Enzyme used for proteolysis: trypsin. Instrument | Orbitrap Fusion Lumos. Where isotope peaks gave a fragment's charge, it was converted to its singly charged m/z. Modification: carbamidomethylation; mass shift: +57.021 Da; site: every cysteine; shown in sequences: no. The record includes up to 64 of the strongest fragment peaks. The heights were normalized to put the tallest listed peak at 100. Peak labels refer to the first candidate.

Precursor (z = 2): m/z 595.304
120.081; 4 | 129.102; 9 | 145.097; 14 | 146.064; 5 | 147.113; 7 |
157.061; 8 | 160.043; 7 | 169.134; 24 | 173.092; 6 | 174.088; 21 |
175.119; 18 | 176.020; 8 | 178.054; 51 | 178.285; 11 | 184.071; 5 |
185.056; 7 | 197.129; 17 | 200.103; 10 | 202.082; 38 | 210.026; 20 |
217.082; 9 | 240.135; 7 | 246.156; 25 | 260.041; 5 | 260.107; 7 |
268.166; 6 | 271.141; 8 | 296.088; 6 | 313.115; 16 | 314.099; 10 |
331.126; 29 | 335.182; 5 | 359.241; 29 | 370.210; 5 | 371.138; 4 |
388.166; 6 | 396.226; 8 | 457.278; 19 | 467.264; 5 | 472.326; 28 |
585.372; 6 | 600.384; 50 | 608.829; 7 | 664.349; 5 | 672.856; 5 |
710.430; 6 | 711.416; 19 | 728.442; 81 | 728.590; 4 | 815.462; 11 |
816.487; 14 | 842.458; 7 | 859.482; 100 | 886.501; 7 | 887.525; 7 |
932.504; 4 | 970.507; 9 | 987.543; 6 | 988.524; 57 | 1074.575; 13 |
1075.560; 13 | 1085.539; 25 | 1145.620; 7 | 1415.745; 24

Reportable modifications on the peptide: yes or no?
The answer is no.

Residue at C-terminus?
Arginine [R].

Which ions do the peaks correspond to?
| m/z | ion |
|---|---|
| 175.119 | y1 +R |
| 246.156 | y2 +A |
| 359.241 | y3 +L |
| 472.326 | y4 +I |
| 600.384 | y5 +Q |
| 728.442 | y6 +Q |
| 859.482 | y7 +M |
| 988.524 | y8 +E |
| 1075.560 | y9 +S |
| 202.082 | b2 +NS |
| 331.126 | b3 +E |
| 711.416 | y6-NH3 |
| 842.458 | y7-NH3 |
| 970.507 | y8-H2O |
| 184.071 | b2-H2O |
| 185.056 | b2-NH3 |
| 313.115 | b3-H2O |
| 314.099 | b3-NH3 |
| 174.088 | a2 |
| 217.082 | internal-SE |
| 260.107 | internal-MQ |
| 370.210 | internal-QQI |
| 388.166 | internal-MQQ |

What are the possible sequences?
NSEMQQILAR
Confidence: confident, 99%

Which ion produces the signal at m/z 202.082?
m/z: 202.082 | Ion: b2 | Description: the first 2 residues (NS), charge 1+

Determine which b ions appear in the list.
b2 and b3.

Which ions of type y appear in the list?
y1, y2, y3, y4, y5, y6, y7, y8 and y9.